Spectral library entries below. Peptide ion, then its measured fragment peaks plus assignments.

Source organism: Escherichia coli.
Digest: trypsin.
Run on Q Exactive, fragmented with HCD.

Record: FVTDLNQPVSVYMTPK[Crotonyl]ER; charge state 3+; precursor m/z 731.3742
> 101.07 10 imm Q
> 104.05 12 imm M
> 110.07 7
> 110.28 3
> 119.05 3
> 120.08 72 imm F
> 129.10 9
> 136.08 94 imm Y
> 147.11 6
> 152.11 46
> 159.09 30
> 159.11 9 int VS-CO
> 160.08 4
> 169.13 37 int PV-CO
> 175.12 29 y1
> 185.13 3
> 187.11 18 int VS
> 197.13 14 int PV
> 201.12 7 int VT
> 217.08 7 int TD
> 219.12 12
> 219.15 76 a2
> 226.08 7
> 228.13 7 int LN
> 229.12 6 int DL
> 233.10 3 int MT
> 235.14 6 int VY-CO
> 243.11 13 int NQ
> 244.11 7
> 247.14 27 b2
> 263.14 3 int VY
> 266.15 26 int PVS-H2O
> 267.12 14 int YM-CO
> 284.16 14 int PVS
> 294.18 11 int PK[Crotonyl]
> 295.11 9 int YM
> 299.17 25 y4^2+
> 304.16 6 y2
> 325.19 6 int QPV
> 330.17 8 int TDL
> 340.69 3 y5-H2O^2+
> 345.68 3
> 348.19 6 b3
> 349.70 6 y5^2+
> 354.19 5
> 356.19 3 int LNQ
> 360.19 3
> 365.22 6
> 396.16 3 int YMT
> 407.17 3
> 409.71 3
> 423.22 5 int PK[Crotonyl]E
> 444.21 6 int TDLN
> 458.20 7
> 463.22 15 b4
> 477.23 3
> 483.26 4
> 500.28 6 y3
> 542.28 2
> 548.30 6
> 555.24 5
> 572.27 16
> 576.30 12 b5
> 580.31 16 y4-NH3
> 597.34 100 y4
> 616.32 2
> 624.83 3
> 641.33 3
> 654.36 15
> 658.36 3
> 671.34 3
> 672.33 3 b6-H2O
> 673.33 5
> 674.32 6
> 690.35 12 b6
> 698.38 65 y5
> 707.37 9
> 729.41 10
> 773.38 2
> 783.37 5
> 785.38 3
> 800.39 8
> 801.38 15 b7-NH3
> 811.41 6 y6-H2O
> 818.40 39 b7
> 829.42 76 y6
> 842.49 9
> 974.47 7 y7-H2O
> 992.49 67 y7
> 1005.55 3
> 1062.57 11
> 1083.54 7 b10-H2O
> 1084.53 3 b10-NH3
> 1091.55 14 y8
> 1160.56 6
> 1178.59 50 y9
> 1201.61 5
> 1248.64 5
> 1356.69 5 y11-H2O
> 1374.71 15 y11
Est. probability: 99%

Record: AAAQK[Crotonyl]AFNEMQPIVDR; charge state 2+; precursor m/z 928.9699
> 101.07 10 imm Q
> 110.07 2
> 115.09 6 a2
> 116.07 1
> 122.32 1
> 136.08 2
> 138.73 2
> 140.61 1
> 142.38 2
> 143.08 22 b2
> 146.09 6
> 146.62 2
> 146.63 3
> 152.11 82
> 152.12 2
> 168.42 2
> 169.10 6
> 169.13 9
> 175.12 43 y1
> 200.10 19 int AQ
> 214.12 15 b3
> 231.14 12
> 240.17 3 int K[Crotonyl]A-CO
> 268.17 12 int K[Crotonyl]A
> 271.14 7 int AAQ
> 288.17 2
> 290.15 25 y2
> 291.15 2
> 297.16 2
> 299.13 2
> 308.16 7
> 310.21 2 int PIV
> 325.19 10 int QK[Crotonyl]
> 330.25 2
> 339.20 11 int QPI
> 342.18 12 b4
> 359.20 6
> 361.19 3
> 371.43 2
> 379.20 24
> 389.21 20 y3
> 396.22 21 int AQK[Crotonyl]
> 410.24 5
> 415.23 3 int K[Crotonyl]AF
> 422.24 2
> 424.22 3
> 450.24 19
> 467.26 13 int AAQK[Crotonyl]
> 493.28 7
> 495.26 2
> 502.29 2 y4
> 520.29 2 b5-H2O
> 521.27 13 b5-NH3
> 538.30 23 b5
> 539.31 5
> 564.31 3
> 581.34 2 y5-H2O
> 582.32 6 y5-NH3
> 592.31 3 b6-NH3
> 597.31 2
> 599.35 100 y5
> 599.43 2
> 599.45 2
> 609.33 14 b6
> 640.34 3
> 709.39 2
> 710.38 6 y6-NH3
> 727.41 18 y6
> 756.40 2 b7
> 769.35 3
> 813.40 10 y13-H2O^2+
> 858.45 32 y7
> 969.48 3 y8-H2O
> 970.46 2 y8-NH3
> 982.45 2 b9-NH3
> 987.49 20 y8
> 999.48 4 b9
> 1084.49 6
> 1101.54 40 y9
> 1116.99 2
> 1231.59 3 y10-NH3
> 1232.57 2
> 1248.61 68 y10
> 1302.60 8
> 1319.64 77 y11
> 1515.77 23 y12
> 1517.74 7
Est. probability: 99%

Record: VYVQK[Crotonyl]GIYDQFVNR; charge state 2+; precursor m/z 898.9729
> 101.07 10 imm Q
> 102.06 3
> 104.61 2
> 110.07 5
> 112.09 3 imm R-NH3
> 117.10 5
> 120.08 20 imm F
> 123.51 5
> 123.62 2
> 129.10 4
> 136.08 40 imm Y
> 145.30 2
> 146.09 5
> 152.09 2
> 152.10 2
> 152.11 87
> 158.09 3 y1-NH3
> 169.13 7
> 175.12 21 y1
> 199.07 3
> 211.11 4
> 217.08 7
> 228.13 15 int VQ
> 235.14 68 a2
> 245.16 3
> 247.14 4 int FV
> 249.12 11
> 254.15 5 int K[Crotonyl]G
> 263.14 86 b2
> 268.20 3
> 272.13 7 y2-NH3
> 277.12 15
> 289.16 26 y2
> 296.20 3
> 298.14 3
> 303.18 3
> 307.18 3
> 308.16 16
> 316.15 9
> 325.19 12 int QK[Crotonyl]
> 346.14 4
> 353.22 3
> 362.21 12 b3
> 364.15 4
> 365.18 12
> 367.23 8 int K[Crotonyl]GI
> 379.23 5
> 382.21 3 int QK[Crotonyl]G
> 388.23 11 y3
> 389.23 4
> 391.20 8
> 399.19 2
> 407.23 7
> 418.21 10
> 424.26 13 int VQK[Crotonyl]
> 446.24 2
> 450.27 5
> 459.26 3
> 464.25 3
> 475.18 5
> 478.26 5
> 481.28 3 int VQK[Crotonyl]G
> 490.27 5 b4
> 493.19 5
> 533.23 5
> 535.30 11 y4
> 564.26 3
> 587.32 8 int YVQK[Crotonyl]
> 631.30 5
> 645.34 4 y10-H2O^2+
> 646.33 6 y5-NH3
> 663.36 47 y5
> 686.39 4 b5
> 700.85 2
> 702.33 3
> 709.37 15 y11-H2O^2+
> 729.35 5
> 743.41 2 b6
> 750.38 3
> 778.38 21 y6
> 816.38 22
> 924.42 2 y7-NH3
> 929.47 24
> 941.45 46 y7
> 1042.55 17
> 1054.54 14 y8
> 1094.52 4 y9-NH3
> 1111.55 100 y9
> 1205.62 28
> 1290.65 2 y10-NH3
> 1304.68 7
> 1307.68 41 y10
> 1310.66 3
> 1417.70 3
> 1418.71 10 y11-NH3
> 1420.69 3
> 1435.74 18 y11
> 1520.75 6
> 1534.79 7
> 1536.78 4
Est. probability: 99%

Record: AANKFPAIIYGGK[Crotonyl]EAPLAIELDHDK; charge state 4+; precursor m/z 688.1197
> 102.06 4 imm E
> 110.07 6 imm H
> 120.08 9 imm F
> 129.10 11 y1-H2O
> 130.09 2 y1-NH3
> 136.08 36 imm Y
> 141.10 3
> 147.11 4 y1
> 152.11 100
> 163.11 2
> 169.10 6
> 169.13 5
> 173.13 3
> 175.12 7
> 183.15 4
> 199.18 8
> 201.12 3
> 211.14 3
> 215.14 3
> 226.12 2
> 227.18 4
> 229.12 2
> 249.16 3
> 253.09 3
> 254.15 7
> 262.14 2 y2
> 282.18 7 int PAI
> 311.17 16 int GGK[Crotonyl]
> 316.17 5 int FPA
> 326.17 4
> 361.69 4
> 362.20 4
> 376.15 5
> 379.20 27 int K[Crotonyl]EA-H2O
> 383.19 5 int GK[Crotonyl]E
> 385.22 5 b4
> 397.21 3 int K[Crotonyl]EA
> 399.20 7 y3
> 429.25 4 int FPAI
> 440.21 4 int GGK[Crotonyl]E
> 448.26 3
> 448.76 4
> 462.25 2
> 474.28 4
> 475.28 5
> 478.27 7
> 479.27 7
> 498.30 4
> 511.25 4
> 514.22 5
> 532.29 9 b5
> 557.35 3
> 575.81 5 y10^2+
> 587.35 3
> 588.36 4
> 609.31 2
> 611.33 3 y11^2+
> 625.33 2
> 627.31 6 y5
> 645.38 2
> 660.37 4
> 671.40 3
> 674.31 5
> 678.39 4
> 700.38 15 b7
> 722.37 12
> 724.40 4
> 725.41 5
> 738.34 3 y6-H2O
> 752.42 3
> 756.35 10 y6
> 759.44 3
> 781.43 7
> 782.43 15
> 785.47 5 a8
> 786.45 3
> 787.43 2
> 795.47 2
> 796.44 3 b8-NH3
> 813.46 26 b8
> 823.42 6
> 830.93 3 y15^2+
> 869.44 8 y7
> 878.50 3
> 894.52 4
> 895.52 11
> 896.52 15
> 912.47 3 y16^2+
> 926.55 8 b9
> 936.50 2
> 940.47 8 y8
> 948.51 3
> 985.56 3
> 994.59 3
> 995.59 5
> 1004.51 2
> 1053.56 3 y9
> 1150.61 24 y10
> 1221.65 9 y11
> 1350.69 5 y12
Est. probability: 99%